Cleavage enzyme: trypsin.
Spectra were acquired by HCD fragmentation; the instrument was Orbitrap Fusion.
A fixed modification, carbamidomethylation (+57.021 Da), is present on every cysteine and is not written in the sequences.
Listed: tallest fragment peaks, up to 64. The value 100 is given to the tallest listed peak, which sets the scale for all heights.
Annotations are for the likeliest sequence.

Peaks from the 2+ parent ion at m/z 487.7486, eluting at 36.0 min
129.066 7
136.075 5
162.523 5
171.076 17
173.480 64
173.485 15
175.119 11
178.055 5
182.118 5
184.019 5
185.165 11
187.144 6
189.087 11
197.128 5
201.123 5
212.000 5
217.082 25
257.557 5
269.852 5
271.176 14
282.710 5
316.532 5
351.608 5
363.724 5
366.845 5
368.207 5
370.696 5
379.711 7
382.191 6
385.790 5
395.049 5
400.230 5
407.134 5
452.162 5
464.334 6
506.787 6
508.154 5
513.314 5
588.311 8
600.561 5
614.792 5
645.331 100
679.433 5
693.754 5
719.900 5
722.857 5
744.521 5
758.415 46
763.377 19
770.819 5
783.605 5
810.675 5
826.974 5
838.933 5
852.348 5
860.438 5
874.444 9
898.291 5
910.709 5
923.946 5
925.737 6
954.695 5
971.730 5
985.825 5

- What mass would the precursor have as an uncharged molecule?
  973.483 Da, calculated as (m/z − 1.00728) × 2.

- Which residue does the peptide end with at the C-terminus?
  The residue is arginine (R).

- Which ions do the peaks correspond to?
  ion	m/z
y(1)+ +R	175.119
y(5)+	588.311
y(6)+ +G	645.331
y(7)+ +I	758.415
y(7)++	379.711
b(2)+ +TD	217.082
a(2)+	189.087

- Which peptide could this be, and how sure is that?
  TDIGGNIER
Conf.: very likely